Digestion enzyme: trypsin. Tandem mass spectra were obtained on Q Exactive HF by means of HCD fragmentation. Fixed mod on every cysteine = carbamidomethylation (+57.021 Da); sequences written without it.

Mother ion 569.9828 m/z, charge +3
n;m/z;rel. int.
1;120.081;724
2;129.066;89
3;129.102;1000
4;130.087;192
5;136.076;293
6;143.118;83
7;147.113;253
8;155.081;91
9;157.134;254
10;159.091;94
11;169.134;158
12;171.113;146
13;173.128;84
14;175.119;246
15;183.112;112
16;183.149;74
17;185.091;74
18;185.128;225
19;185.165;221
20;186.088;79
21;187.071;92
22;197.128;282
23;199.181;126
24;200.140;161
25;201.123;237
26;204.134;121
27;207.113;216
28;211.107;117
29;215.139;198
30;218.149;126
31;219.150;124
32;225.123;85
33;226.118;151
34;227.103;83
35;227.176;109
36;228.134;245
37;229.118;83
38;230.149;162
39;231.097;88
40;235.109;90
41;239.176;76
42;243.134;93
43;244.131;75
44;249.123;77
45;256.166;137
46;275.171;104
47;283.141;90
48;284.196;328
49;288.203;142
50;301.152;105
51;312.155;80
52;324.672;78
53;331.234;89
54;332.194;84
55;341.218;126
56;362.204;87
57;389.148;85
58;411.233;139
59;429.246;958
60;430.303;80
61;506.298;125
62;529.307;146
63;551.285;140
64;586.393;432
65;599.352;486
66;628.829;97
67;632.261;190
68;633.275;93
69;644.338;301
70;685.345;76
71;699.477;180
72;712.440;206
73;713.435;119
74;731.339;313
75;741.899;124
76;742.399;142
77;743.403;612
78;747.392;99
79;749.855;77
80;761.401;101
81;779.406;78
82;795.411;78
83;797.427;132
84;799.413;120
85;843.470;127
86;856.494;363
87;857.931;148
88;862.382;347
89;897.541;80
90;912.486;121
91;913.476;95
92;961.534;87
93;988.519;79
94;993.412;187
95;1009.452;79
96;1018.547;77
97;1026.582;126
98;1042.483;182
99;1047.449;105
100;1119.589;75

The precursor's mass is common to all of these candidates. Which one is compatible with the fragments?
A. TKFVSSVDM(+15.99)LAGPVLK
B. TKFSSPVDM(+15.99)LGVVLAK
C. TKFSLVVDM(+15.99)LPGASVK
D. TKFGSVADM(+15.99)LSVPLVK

Answer: B (TKFSSPVDM(+15.99)LGVVLAK). Matches among the b and y ions: 2 for A, 10 for B, 2 for C and 2 for D.

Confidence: 99%
Ion assignments: 129.102 y1-18; 120.081 immonium F; 586.393 y6; 147.113 y1; 201.123 y2-17; 130.087 y1-17; 699.477 y7; 230.149 b2; 200.140 y2-18; 551.285 b5; 218.149 y2; 331.234 y3; 961.534 y9; 897.541 y9-64; 430.303 y4; 324.672 b6(2+)
Another precursor seems to contribute: KDCEVVMMIGLPGAGK [z=3] - 204.134 y2; 244.131 b2; 275.171 y3; 332.194 y4; 429.246 y5; 599.352 y7; 731.339 b6; 843.470 y9; 862.382 b7